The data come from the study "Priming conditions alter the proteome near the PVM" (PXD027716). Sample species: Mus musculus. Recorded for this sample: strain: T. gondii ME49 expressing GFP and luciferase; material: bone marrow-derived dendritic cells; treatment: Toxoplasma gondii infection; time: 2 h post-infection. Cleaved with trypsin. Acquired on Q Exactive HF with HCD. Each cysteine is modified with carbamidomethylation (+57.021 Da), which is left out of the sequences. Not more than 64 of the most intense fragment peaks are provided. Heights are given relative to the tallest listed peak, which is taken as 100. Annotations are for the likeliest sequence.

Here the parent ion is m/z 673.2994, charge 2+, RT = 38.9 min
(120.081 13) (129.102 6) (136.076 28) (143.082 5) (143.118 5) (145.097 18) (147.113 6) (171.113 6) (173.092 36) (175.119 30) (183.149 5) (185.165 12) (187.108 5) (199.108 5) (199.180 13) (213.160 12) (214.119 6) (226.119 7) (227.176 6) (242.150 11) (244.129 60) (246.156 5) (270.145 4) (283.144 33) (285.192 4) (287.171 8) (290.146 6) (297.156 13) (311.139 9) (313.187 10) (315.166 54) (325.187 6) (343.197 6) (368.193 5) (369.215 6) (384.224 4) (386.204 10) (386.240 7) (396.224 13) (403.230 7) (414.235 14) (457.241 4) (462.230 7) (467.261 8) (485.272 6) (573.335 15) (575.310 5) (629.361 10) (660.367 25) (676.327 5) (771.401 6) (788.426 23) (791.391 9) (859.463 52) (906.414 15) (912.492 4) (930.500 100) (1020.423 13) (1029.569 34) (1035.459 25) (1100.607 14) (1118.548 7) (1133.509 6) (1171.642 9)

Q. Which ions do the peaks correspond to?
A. {"175.12": "y1", "246.16": "y2", "462.23": "y4", "575.31": "y5", "791.39": "y7", "906.41": "y8", "1035.46": "y9", "311.14": "b2", "283.14": "a2", "120.08": "imm(F)", "136.08": "imm(Y)"}

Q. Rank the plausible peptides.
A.
* YFEDSEISEAR (0.99)
Further peaks fit a co-eluting peptide: TAAAVAAQSGILDR, 2+, precursor 672.37. Ions: b2 173.09, b3 244.13, y2 290.15, b4 315.17, y3 403.23, b5 414.24, b6 485.27, y5 573.34, y6 660.37, b9 771.40, y7 788.43, y8 859.46, y9 930.50, y10 1029.57, y11 1100.61, y12 1171.64